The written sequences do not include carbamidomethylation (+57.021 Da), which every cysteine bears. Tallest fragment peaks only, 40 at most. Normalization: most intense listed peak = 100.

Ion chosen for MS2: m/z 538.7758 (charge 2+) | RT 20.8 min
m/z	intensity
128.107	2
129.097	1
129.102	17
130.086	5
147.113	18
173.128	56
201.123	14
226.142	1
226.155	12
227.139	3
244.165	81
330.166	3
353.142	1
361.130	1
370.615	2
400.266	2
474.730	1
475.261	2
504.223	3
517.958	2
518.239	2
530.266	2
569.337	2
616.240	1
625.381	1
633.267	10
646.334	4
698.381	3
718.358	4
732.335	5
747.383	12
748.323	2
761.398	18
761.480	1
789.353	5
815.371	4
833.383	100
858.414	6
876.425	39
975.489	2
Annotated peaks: y1-H2O = 129.102; y1-NH3 = 130.086; y1 = 147.113; a2 = 173.128; b2 = 201.123; y2-H2O = 226.155; y2-NH3 = 227.139; y2 = 244.165; b3 = 330.166; internal TMRD = 504.223; internal ETMR = 518.239; parent-NH3^2 = 530.266; y5 = 646.334; b6 = 718.358; y6 = 747.383; b7-H2O = 815.371; b7 = 833.383; y7-H2O = 858.414; y7 = 876.425; y8 = 975.489
Interpretation: TVETMRDPK [99%]
PTMs: none; Error: +3.6 ppm; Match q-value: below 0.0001; Neutral mass: 1075.537 Da; Residues whose order the peaks leave open: M5-R6

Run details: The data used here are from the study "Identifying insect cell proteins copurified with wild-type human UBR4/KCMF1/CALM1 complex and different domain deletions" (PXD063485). Species sampled: Trichoplusia ni. Sample details: strain: High Five cells; material: purified recombinant human UBR4/KCMF1/CALM1 complex with copurified insect proteins; extract: HisTrap affinity and size-exclusion purification. Enzyme used for proteolysis: trypsin. The spectra come from Orbitrap Exploris 480, and fragmentation was by HCD.